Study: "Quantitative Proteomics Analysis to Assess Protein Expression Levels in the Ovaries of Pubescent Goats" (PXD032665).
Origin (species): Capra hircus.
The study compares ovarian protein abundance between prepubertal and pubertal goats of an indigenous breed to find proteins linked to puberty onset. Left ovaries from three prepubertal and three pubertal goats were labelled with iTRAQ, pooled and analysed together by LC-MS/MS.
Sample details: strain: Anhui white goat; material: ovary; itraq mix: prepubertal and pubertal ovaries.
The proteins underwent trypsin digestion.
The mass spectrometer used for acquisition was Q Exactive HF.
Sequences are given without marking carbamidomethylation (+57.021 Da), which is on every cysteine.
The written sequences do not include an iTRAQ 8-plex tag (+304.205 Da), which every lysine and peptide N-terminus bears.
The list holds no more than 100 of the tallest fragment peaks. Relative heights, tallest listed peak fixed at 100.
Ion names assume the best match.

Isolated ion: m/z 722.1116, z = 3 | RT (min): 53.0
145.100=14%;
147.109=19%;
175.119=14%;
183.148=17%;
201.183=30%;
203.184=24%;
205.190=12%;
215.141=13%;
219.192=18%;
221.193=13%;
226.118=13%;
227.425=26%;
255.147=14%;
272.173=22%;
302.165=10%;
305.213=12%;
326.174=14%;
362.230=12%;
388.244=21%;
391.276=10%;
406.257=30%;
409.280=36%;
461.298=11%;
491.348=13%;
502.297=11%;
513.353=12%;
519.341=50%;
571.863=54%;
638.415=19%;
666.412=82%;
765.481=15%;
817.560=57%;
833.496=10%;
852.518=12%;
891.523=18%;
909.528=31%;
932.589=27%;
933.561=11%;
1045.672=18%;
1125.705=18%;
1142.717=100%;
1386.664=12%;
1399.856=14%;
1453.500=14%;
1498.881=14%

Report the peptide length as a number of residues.
14 residues.

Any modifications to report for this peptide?
The answer is no.

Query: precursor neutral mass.
The neutral mass is 2163.313 Da, from (m/z − 1.00728) × 3.

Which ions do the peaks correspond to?
175.119 (y1+ +R), 272.173 (y2+ +P), 817.560 (y4+ +IK), 409.280 (y4++), 932.589 (y5+ +D), 1045.672 (y6+ +L), 1142.717 (y7+ +P), 571.863 (y7++), 1399.856 (y10+ +SGL), 406.257 (b1+ +T), 519.341 (b2+ +L), 666.412 (b3+ +F), 765.481 (b4+ +V), 852.518 (b5+ +S), 909.528 (b6+ +G), 255.147 (y2-NH3+), 1125.705 (y7-NH3+), 891.523 (b6-H2O+), 491.348 (a2+), 638.415 (a3+), 305.213 (intact tag)

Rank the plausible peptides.
TLFVSGLPLDIKPR
Confidence: confident, 99%

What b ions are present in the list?
b1, b2, b3, b4, b5 and b6.